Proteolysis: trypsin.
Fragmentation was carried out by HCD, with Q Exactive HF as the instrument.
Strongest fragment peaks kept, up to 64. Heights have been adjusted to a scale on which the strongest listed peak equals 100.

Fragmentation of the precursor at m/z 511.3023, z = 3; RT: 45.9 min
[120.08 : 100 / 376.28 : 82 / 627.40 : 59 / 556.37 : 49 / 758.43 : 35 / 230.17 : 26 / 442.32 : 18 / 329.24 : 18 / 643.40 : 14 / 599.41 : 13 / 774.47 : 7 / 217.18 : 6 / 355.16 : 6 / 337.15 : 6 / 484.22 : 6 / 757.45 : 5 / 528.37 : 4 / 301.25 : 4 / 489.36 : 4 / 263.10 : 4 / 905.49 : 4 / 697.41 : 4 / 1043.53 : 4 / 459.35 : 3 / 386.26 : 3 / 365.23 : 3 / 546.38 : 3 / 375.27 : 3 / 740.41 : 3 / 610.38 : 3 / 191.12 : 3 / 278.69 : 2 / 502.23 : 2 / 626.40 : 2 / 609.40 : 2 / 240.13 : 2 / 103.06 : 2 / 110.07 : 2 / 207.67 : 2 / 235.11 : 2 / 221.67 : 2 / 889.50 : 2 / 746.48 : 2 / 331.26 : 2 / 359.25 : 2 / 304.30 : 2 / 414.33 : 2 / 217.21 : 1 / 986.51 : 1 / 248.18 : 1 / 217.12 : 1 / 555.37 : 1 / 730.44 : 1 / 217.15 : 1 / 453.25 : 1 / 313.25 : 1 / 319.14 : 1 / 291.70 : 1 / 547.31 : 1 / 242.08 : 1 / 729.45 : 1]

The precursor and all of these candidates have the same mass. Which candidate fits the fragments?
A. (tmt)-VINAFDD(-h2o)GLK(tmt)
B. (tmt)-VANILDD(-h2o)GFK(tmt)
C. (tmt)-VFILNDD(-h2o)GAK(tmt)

The answer is A. In terms of matched b and y ions, the counts are 15 for A, 5 for B and 2 for C.

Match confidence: 0.90
Ions assigned: imm F 120.08, intact tag 230.17, internal-FD-CO 235.11, internal-FD 263.10, a1 301.25, b1 329.24, y1-NH3 359.25, y1 376.28, a2 414.33, b2 442.32, y6^2 453.25, y2 489.36, a3 528.37, y3 546.38, b3 556.37, a4 599.41, b4-H2O 609.40, b4-NH3 610.38, b4 627.40, y4 643.40, y5-H2O 740.41, a5 746.48, b5-NH3 757.45, y5 758.43, b5 774.47, b6 889.50, y6 905.49, b7 986.51, b8 1043.53